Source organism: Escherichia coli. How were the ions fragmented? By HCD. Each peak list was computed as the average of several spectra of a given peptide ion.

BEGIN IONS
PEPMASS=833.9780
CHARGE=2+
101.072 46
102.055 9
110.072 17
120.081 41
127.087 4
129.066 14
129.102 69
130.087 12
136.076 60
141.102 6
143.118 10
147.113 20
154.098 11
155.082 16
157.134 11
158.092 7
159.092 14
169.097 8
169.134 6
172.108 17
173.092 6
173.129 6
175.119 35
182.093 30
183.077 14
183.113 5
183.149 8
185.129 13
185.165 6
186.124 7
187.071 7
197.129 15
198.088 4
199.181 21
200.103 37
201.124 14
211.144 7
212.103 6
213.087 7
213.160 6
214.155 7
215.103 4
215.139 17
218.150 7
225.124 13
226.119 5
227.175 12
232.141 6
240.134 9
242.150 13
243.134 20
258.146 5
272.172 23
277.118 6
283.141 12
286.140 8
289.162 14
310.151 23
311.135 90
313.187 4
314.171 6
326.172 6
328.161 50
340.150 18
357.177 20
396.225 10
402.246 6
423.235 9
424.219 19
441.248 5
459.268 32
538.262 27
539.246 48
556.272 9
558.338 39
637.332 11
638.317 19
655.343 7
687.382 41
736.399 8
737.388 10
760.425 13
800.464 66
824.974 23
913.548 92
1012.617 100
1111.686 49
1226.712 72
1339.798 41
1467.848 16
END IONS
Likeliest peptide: QAQLDVVILEVGLGGR
Match confidence: 99%
PTMs: none | Elemental formula: C73H127N21O23 | Monoisotopic mass: 1665.9414 Da | Explained intensity: 71% | Cleavages seen: 14 of 15 | Protein match: Dihydrofolate synthase/folylpolyglutamate synthase (folC, P08192) | Location: 137-152 | Order taken from the database: Q1-A2
Assigned peaks:
m/z 1012.617: y10
m/z 913.548: y9
m/z 311.135: b3-NH3
m/z 1226.712: y12
m/z 800.464: y8
m/z 328.161: b3
m/z 1111.686: y11
m/z 539.246: b5-NH3
m/z 101.072: a1
m/z 687.382: y7
m/z 1339.798: y13
m/z 558.338: y6
m/z 200.103: b2
m/z 175.119: y1
m/z 459.268: y5
m/z 182.093: b2-H2O
m/z 538.262: b5-H2O
m/z 310.151: b3-H2O
m/z 824.974: parent-H2O^2
m/z 199.181: internal-IL-CO
m/z 243.134: internal-LE
m/z 357.177: internal-QLD
m/z 424.219: b4-NH3
m/z 638.317: b6-NH3
m/z 215.139: internal-LE-CO
m/z 172.108: a2
m/z 1467.848: y14
m/z 289.162: y3
m/z 183.077: b2-NH3
m/z 242.150: internal-QL
m/z 225.124: internal-LE-H2O
m/z 227.175: internal-IL
m/z 637.332: b6-H2O
m/z 737.388: b7-NH3
m/z 423.235: b4-H2O
m/z 102.055: immonium E
m/z 556.272: b5
m/z 286.140: internal-EVG
m/z 736.399: b7-H2O
m/z 655.343: b6
m/z 158.092: y1-NH3
m/z 214.155: internal-QL-CO
m/z 402.246: y4
m/z 314.171: internal-DVV
m/z 185.165: internal-VI-CO
m/z 232.141: y2
m/z 213.160: internal-VI
m/z 441.248: b4
m/z 313.187: internal-AQL
m/z 215.103: internal-DV